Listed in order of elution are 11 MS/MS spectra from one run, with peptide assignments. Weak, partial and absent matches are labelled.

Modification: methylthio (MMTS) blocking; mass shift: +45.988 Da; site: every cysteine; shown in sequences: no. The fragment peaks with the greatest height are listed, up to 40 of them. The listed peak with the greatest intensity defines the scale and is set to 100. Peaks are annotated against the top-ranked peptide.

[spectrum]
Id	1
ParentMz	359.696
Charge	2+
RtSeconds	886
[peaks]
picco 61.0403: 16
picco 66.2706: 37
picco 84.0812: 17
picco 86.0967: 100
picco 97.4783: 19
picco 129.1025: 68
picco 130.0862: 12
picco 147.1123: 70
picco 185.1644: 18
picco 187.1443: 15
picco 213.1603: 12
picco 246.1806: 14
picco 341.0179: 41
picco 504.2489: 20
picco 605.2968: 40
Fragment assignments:
* 84.0812 = Imm-K-NH3
* 129.1025 = y1-H2O
* 130.0862 = y1-NH3
* 147.1123 = y1
Candidate: KNASGNK, 40%

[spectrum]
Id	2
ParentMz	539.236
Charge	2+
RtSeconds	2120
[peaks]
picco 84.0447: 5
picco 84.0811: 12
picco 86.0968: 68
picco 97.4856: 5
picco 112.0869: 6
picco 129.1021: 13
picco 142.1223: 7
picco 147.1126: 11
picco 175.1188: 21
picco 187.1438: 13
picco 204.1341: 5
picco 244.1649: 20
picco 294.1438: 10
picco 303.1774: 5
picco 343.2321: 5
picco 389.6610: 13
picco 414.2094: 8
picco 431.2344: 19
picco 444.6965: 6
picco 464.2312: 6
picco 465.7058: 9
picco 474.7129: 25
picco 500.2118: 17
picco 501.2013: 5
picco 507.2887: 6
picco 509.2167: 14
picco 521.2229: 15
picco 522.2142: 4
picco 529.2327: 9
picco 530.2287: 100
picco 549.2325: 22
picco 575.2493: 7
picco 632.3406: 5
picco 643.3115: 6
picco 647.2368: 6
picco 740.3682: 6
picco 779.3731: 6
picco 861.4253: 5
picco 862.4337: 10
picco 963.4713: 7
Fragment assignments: none
Candidate: no reliable match

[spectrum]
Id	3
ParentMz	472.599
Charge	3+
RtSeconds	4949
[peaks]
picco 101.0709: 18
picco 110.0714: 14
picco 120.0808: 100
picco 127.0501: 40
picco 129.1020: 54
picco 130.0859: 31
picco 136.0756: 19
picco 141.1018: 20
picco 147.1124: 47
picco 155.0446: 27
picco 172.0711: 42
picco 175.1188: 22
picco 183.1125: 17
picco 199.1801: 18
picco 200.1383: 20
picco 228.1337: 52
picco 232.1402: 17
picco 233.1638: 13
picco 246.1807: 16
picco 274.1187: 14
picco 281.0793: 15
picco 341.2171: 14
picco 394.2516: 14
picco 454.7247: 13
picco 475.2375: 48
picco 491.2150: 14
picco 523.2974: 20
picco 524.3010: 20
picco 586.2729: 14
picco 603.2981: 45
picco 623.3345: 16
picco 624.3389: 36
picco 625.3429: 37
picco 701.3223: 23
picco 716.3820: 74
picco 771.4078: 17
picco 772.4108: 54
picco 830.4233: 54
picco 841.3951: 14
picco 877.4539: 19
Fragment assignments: none
Candidate: not identified

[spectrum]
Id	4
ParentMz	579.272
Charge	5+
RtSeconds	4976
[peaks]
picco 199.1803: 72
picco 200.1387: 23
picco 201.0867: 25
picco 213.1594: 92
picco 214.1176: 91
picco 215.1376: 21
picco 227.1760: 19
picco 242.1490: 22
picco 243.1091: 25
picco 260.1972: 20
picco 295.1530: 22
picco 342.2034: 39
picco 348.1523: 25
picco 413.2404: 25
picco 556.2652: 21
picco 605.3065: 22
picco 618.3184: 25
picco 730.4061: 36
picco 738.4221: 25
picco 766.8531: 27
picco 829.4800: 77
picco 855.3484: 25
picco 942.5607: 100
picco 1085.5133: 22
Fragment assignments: none
Candidate: not identified

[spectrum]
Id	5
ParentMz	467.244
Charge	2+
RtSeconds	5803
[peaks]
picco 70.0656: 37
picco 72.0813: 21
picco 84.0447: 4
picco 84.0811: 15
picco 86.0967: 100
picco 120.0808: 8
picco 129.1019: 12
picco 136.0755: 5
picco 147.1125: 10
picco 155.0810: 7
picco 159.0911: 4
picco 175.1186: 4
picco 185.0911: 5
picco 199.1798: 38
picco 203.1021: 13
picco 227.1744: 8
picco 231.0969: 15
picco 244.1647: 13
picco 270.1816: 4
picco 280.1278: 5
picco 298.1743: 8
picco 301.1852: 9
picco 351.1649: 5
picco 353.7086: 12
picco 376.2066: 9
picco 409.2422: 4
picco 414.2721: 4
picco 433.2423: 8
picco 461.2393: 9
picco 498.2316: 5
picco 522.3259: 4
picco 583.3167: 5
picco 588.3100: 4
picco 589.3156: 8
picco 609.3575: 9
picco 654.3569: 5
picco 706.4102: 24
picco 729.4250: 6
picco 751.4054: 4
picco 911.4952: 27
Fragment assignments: none
Candidate: no reliable match

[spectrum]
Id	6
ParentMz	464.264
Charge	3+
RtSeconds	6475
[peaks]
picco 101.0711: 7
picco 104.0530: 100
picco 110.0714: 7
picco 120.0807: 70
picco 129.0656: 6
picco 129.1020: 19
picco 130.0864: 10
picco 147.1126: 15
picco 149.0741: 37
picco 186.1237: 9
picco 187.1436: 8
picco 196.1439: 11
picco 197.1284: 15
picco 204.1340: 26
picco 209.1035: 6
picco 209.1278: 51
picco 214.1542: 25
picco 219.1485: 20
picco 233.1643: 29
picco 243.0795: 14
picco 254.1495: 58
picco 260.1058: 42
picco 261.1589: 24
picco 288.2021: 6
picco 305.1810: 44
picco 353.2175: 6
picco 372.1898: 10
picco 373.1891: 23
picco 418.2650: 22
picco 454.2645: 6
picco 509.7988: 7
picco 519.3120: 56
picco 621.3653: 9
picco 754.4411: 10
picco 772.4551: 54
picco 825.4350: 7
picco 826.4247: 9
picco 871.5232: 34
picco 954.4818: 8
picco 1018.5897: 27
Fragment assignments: none
Candidate: no reliable match

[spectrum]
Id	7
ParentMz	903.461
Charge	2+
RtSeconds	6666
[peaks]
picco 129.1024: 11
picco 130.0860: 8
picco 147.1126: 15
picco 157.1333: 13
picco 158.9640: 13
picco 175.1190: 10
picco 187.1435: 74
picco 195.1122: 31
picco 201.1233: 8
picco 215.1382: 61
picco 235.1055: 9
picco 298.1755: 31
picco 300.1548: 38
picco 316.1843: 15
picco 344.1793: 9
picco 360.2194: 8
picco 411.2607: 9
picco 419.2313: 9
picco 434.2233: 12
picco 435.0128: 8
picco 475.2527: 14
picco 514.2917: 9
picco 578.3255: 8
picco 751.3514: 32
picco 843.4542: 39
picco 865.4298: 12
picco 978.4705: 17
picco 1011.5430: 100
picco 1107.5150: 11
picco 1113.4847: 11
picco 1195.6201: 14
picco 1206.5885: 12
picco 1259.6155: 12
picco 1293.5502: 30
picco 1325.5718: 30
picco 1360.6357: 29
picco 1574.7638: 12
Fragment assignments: none
Candidate: unassigned

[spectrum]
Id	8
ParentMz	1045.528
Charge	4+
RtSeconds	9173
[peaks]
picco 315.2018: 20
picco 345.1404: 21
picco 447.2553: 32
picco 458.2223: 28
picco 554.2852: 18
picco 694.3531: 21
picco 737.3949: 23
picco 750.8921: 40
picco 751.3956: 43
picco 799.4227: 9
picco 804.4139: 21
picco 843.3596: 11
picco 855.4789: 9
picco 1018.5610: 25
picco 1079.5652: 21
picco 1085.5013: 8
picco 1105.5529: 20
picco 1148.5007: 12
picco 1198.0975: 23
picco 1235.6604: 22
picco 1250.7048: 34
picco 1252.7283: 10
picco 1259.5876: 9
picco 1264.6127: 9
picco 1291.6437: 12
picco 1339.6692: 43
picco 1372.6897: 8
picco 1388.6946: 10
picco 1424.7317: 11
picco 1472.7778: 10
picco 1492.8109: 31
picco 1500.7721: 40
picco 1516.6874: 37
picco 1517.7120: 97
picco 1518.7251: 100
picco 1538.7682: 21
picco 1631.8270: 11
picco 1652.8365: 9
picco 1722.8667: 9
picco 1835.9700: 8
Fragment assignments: none
Candidate: unassigned

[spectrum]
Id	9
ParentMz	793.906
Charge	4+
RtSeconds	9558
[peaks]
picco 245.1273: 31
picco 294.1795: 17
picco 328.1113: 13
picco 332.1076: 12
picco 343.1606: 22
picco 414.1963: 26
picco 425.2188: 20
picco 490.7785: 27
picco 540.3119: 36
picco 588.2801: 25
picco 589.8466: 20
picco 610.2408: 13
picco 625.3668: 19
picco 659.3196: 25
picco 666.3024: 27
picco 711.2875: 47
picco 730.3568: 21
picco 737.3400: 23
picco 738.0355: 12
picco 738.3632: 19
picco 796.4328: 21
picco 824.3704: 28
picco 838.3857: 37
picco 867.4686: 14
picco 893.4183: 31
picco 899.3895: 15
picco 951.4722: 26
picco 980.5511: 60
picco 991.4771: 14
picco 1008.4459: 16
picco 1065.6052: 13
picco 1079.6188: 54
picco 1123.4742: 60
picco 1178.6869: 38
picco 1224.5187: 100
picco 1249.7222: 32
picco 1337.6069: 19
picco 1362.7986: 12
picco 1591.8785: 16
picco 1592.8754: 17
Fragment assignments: none
Candidate: unknown

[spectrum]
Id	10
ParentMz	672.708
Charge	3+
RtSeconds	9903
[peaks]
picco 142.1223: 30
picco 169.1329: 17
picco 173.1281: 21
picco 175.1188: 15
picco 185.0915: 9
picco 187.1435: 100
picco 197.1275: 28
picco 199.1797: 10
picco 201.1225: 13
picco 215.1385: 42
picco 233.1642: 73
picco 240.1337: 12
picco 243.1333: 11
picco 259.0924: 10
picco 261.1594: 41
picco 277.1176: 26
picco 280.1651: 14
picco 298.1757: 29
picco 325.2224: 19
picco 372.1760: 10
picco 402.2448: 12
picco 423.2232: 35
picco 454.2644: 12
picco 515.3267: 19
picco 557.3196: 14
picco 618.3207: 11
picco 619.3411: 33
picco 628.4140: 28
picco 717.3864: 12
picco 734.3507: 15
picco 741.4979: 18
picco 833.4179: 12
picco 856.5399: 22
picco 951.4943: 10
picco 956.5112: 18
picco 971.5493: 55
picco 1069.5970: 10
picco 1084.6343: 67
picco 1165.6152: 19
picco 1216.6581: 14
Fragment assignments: none
Candidate: no reliable match

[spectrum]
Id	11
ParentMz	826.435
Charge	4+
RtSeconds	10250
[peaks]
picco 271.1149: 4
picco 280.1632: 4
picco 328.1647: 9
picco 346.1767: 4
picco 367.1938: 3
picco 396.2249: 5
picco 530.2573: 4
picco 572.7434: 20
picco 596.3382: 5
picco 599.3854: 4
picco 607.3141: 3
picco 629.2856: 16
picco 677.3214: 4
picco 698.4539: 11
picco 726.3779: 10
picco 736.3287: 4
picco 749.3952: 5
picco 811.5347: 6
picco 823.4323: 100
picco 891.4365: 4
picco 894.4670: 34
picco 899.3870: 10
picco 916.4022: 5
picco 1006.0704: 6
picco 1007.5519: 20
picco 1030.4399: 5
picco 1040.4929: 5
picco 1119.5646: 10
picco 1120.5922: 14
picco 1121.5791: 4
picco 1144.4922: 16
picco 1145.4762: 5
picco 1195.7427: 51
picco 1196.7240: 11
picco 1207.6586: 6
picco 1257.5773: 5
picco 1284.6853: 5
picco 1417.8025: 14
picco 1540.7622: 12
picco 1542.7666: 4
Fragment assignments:
* 328.1647 = int PTF-H2O
* 346.1767 = int PTF
* 367.1938 = int APPT
* 530.2573 = int PPTSF
* 572.7434 = b10^2
* 629.2856 = b11^2
* 677.3214 = b12-NH3^2
* 726.3779 = y6
* 823.4323 = y7
* 894.4670 = y8
* 916.4022 = b8
* 1007.5519 = y9
* 1030.4399 = b9
* 1144.4922 = b10
* 1207.6586 = y11
* 1257.5773 = b11
* 1417.8025 = y13
* 1540.7622 = b14
Candidate: IMGHYENANNLLAVPTFPLSLLAPPTSFFK, 90%
Molecular formula: C156H236N36O41S
Matched intensity: 62%
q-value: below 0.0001
Another precursor seems to contribute: APNITVPDYSIIPTSVLVTLLPR, charge 3, m/z 827.14; its peaks: b4 396.2249, b6 596.3382, y5 599.3854, y6 698.4539, y7 811.5347, y11 1195.7427, b12 1284.6853

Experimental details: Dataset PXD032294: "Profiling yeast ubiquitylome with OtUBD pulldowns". The analysed material came from Saccharomyces cerevisiae. Recorded for this sample: material: whole cell lysate, affinity pulldown eluate; medium: YPD; time: mid-exponential phase. Protease for the digest: trypsin. The peptides were measured on Q Exactive.